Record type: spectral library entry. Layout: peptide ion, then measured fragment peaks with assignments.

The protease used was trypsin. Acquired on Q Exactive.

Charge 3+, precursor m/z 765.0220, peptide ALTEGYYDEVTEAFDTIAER
175.119:20 y1;
183.113:7;
198.735:7;
198.747:5;
203.103:8 internal TE-28;
213.087:13 internal TE-18;
228.135:11;
231.098:22 internal TE;
268.166:7 b3-18;
279.098:6 internal YD;
338.183:16;
342.131:7;
369.249:14;
375.199:27 y3;
386.181:9;
398.240:51;
408.141:9 internal YDE;
488.282:15 y4;
499.289:9;
589.331:73 y5;
617.296:11 b6-18;
657.356:30;
685.379:7;
686.346:8 y6-18;
704.357:76 y6;
756.425:30;
851.429:100 y7;
855.439:6;
903.495:45;
922.464:98 y8;
927.476:18;
1016.574:11;
1024.426:16 b9-18;
1033.496:12 y9-18;
1042.438:14 b9;
1051.506:42 y9;
1152.554:66 y10;
1284.629:12;
1529.855:28;
1544.581:21
Assignment confidence: 99%

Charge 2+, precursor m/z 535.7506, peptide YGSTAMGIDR
84.081:12;
86.097:23 L/I immonium;
104.053:21 M immonium;
110.072:13;
129.103:35;
136.076:100 Y immonium;
143.082:8;
147.113:14;
148.076:5;
158.093:5 y1-17;
171.077:6;
175.119:31 y1;
193.098:12 a2;
198.642:6;
221.092:30 b2;
226.119:12;
242.114:5;
244.129:8;
246.091:6;
249.160:6;
260.197:10;
261.156:24;
273.119:8 y2-17;
277.155:12;
290.115:6 b3-18;
290.146:5 y2;
299.062:14;
392.198:6;
393.200:18;
404.225:11;
455.188:5;
460.252:37 y4;
464.236:8;
517.310:7;
591.292:63 y5;
662.330:59 y6;
763.377:32 y7;
850.409:40 y8;
871.411:5;
907.431:69 y9
Assignment confidence: 99%

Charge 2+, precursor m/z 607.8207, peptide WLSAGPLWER
86.097:10 L/I immonium;
89.060:5;
129.102:2;
130.065:7;
132.081:3;
136.075:2;
144.081:1;
159.092:21 W immonium;
170.060:7;
175.119:7 y1;
187.087:5;
198.586:3;
200.143:10;
201.124:3 internal LS;
210.128:1;
227.154:5;
239.154:2;
255.149:21;
265.164:5;
272.176:29 a2;
283.144:3;
300.171:5 b2;
304.162:2 y2;
324.170:2;
350.693:2 y5^2+;
352.165:2;
387.202:2 b3;
391.003:2;
473.214:2 y3-17;
490.241:4 y3;
603.324:1 y4;
700.378:12 y5;
740.374:2 y6-17;
757.400:23 y6;
828.436:19 y7;
898.445:2 y8-17;
914.414:2;
915.469:100 y8;
1028.554:17 y9;
1225.613:2
Assignment confidence: 99%

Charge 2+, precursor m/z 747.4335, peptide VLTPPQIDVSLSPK
120.081:3;
129.103:3 y1-18;
171.113:3 internal TP-28;
185.165:9 a2;
199.108:2 internal TP;
213.160:10 b2;
226.118:4 internal PQ;
226.155:2 y2-18;
244.166:12 y2;
261.160:2;
314.207:3 b3;
323.171:2 internal PPQ;
331.197:5 y3;
436.256:2 internal PPQI;
454.230:2 internal PQID;
531.314:4 y5;
551.283:5 internal PPQID;
591.334:4;
630.385:4 y6;
650.352:3 internal PPQIDV;
719.372:2;
737.381:3;
745.409:7 y7;
803.445:2;
832.458:2;
840.453:2;
850.471:2;
858.493:11 y8;
904.492:2;
919.486:3;
937.499:7;
968.538:3 y9-18;
969.527:2 y9-17;
986.548:5 y9;
1066.582:3 y10-17;
1083.605:51 y10;
1162.638:6 y11-18;
1180.658:100 y11;
1263.694:3 y12-18;
1281.711:5 y12
Assignment confidence: 99%